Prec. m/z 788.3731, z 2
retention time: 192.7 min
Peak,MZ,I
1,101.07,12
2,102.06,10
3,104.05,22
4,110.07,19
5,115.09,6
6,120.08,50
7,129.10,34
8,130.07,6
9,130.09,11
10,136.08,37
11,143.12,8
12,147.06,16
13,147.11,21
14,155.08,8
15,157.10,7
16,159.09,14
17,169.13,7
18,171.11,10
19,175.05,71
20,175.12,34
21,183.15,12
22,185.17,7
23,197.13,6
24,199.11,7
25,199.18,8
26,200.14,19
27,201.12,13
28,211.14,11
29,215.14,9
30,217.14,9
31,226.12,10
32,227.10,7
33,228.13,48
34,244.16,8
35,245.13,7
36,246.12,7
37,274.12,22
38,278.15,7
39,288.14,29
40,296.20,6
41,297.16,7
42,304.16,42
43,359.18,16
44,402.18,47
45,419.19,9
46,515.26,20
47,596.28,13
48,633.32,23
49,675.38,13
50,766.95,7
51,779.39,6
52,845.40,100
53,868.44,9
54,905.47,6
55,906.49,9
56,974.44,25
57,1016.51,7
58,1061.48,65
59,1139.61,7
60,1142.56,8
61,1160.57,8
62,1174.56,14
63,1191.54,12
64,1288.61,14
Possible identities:
* (carb)-MINLSEPDTIDER: 99%
Elemental formula: C64H106N18O26S | Theoretical neutral mass: 1574.7246 Da | Error: +4.4 ppm | Explained intensity: 57% | Backbone bonds with an ion: 10 of 12 | Source protein: Plastin-1 (PLS1, Q14651) | Protein positions: 168-180 | Organism: Homo sapiens | Residues whose order the peaks leave open: P7-D8, T9-I10
Explained peaks: 102.06 [immonium E]; 104.05 [immonium M]; 147.06 [a1]; 175.05 [b1]; 175.12 [y1]; 197.13 [TI-18 internal]; 199.11 [EP-28 internal]; 200.14 [IN-28 internal]; 201.12 [LS internal]; 215.14 [TI internal]; 227.10 [EP internal]; 228.13 [IN internal]; 288.14 [b2]; 304.16 [y2]; 402.18 [b3]; 419.19 [y3]; 515.26 [b4]; 633.32 [y5]; 845.40 [y7]; 974.44 [y8]; 1061.48 [y9]; 1174.56 [y10]; 1288.61 [y11]

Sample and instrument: The sample comes from Homo sapiens. Recorded for this sample: material: cell line; strain: KURAMOCHI. The enzyme used for digestion was trypsin. The peptide ions were fragmented by HCD.